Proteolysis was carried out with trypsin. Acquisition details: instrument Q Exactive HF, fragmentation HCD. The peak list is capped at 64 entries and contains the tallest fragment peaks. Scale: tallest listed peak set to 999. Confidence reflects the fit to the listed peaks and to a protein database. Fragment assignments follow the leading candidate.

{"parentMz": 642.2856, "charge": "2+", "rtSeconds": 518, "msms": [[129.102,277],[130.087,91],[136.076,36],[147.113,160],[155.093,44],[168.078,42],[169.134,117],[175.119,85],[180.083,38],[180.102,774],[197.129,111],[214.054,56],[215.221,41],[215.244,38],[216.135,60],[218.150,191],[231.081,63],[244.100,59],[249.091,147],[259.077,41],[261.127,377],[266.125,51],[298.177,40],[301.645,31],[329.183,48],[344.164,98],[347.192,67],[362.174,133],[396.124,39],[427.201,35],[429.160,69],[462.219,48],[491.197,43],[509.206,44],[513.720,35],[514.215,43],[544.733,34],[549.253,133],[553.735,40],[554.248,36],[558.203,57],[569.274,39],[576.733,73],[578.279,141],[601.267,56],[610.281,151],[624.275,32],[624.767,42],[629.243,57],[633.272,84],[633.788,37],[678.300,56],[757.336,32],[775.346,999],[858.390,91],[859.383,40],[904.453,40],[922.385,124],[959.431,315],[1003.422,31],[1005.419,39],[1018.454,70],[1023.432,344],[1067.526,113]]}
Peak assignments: 147.11 -> y1 | 218.15 -> y2 | 347.19 -> y3 | 462.22 -> y4 | 549.25 -> y5 | 678.30 -> y6 | 775.35 -> y7 | 922.39 -> y8 | 1023.43 -> y9 | 261.13 -> b2 | 362.17 -> b3 | 509.21 -> b4 | 129.10 -> y1-H2O | 130.09 -> y1-NH3 | 329.18 -> y3-H2O | 266.13 -> y5-H2O++ | 757.34 -> y7-H2O | 959.43 -> y9-CH4SO | 1005.42 -> y9-H2O | 576.73 -> y10-H2O++ | 197.13 -> b2-CH4SO | 298.18 -> b3-CH4SO | 344.16 -> b3-H2O | 491.20 -> b4-H2O | 610.28 -> prec-CH4SO++ | 633.27 -> prec-H2O++ | 231.08 -> int. M[Oxidation]T-H2O | 249.09 -> int. M[Oxidation]T | 396.12 -> int. M[Oxidation]TM[Oxidation] | 429.16 -> int. PESD | 558.20 -> int. PESDE | 629.24 -> int. PESDEA
ID: LM[Oxidation]TM[Oxidation]PESDEAK
Probability: 0.90
Mods: oxidation on M2 and oxidation on M4 | Explained intensity: 65% | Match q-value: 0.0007 | Neutral mass: 1282.557 Da | Order not shown by the fragments: L1-M2